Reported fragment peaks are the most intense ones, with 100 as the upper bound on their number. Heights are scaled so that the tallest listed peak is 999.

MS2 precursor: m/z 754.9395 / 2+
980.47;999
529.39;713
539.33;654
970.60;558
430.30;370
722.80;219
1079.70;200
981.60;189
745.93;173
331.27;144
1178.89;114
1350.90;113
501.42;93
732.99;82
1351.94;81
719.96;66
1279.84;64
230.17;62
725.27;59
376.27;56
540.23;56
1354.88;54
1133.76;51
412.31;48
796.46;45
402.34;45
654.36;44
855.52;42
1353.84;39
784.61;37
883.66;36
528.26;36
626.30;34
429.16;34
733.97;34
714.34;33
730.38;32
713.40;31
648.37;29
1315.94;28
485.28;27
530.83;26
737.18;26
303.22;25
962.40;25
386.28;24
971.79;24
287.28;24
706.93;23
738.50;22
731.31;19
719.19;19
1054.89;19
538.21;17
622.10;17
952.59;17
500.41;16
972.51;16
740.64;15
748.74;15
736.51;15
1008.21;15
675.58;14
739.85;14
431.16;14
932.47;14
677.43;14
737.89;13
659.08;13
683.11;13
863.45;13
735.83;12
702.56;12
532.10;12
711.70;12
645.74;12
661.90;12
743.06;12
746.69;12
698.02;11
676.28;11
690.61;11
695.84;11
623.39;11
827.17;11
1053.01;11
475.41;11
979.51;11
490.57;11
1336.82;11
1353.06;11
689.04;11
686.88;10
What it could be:
1. (tmt)-TVVPSAADYK(tmt) [99%]
Theoretical neutral mass: 1507.8652 Da; Mass error: -0.5 ppm; Share of listed intensity explained: 72%; Backbone bonds with an ion: 9 of 9; Source protein: Heat shock protein 70 (PAPYR_2959, A0ABQ8URM6); Measured neutral mass: 1507.864 Da; Residues the ladder does not order: none
Peak assignments:
a1 303.22
b1 331.27
y1 376.27
a2 402.34
b2-H2O 412.31
b2 430.30
b2 isotope 431.16
a3 501.42
b3 529.39
y2 539.33
y2 isotope 540.23
b4 626.30
y3 654.36
b5 713.40
precursor-H2O^2+ 745.93
b6 784.61
y5 796.46
b7 855.52
b8 970.60
b8 isotope 971.79
y7 980.47
y7 isotope 981.60
y8 1079.70
b9 1133.76
y9 1178.89

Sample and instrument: Organism: Paratrimastix pyriformis. Sample details: material: cells; tmt channels: differential centrifugation subcellular fractions (LOPIT). Proteolysis was carried out with trypsin. MS instrument: Orbitrap Fusion | fragmentation: CID. Fragment masses are of low resolution, good to about 0.5 m/z.